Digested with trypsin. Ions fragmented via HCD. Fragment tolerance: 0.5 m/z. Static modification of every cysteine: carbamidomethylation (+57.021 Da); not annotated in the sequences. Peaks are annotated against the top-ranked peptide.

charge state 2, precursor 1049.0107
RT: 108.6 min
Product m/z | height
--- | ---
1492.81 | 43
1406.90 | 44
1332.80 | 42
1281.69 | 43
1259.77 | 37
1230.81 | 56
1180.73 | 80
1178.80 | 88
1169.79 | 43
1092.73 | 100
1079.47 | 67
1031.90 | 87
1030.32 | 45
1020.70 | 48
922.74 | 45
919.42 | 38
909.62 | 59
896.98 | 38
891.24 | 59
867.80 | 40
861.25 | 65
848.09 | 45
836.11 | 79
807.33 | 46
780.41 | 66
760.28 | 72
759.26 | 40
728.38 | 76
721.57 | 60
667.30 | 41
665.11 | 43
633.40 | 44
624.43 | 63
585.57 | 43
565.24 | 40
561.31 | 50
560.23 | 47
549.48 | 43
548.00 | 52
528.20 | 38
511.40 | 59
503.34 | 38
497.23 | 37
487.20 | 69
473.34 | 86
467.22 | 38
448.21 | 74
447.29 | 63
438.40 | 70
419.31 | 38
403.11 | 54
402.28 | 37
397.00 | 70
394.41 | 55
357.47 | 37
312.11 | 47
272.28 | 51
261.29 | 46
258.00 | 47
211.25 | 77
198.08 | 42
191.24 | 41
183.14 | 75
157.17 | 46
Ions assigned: 261.29 = y(3), 447.29 = y(5), 473.34 = b(5), 560.23 = y(6), 919.42 = b(9) or y(9), 1178.80 = y(12), 1406.90 = y(14)
Peptide call: ATDGQAFDLDGSVFLLDAGGK (probable, 90%)
Modifications: none; Molecular formula: C92H141N23O33; Share of listed intensity explained: 12%; Bonds covered: 6 of 20; Species: Deinococcus radiodurans; Observed mass: 2096.007 Da; Order taken from the database: A1-Q5, A6-F7, D8-L9, D10-L15, D17-A18, G19-K21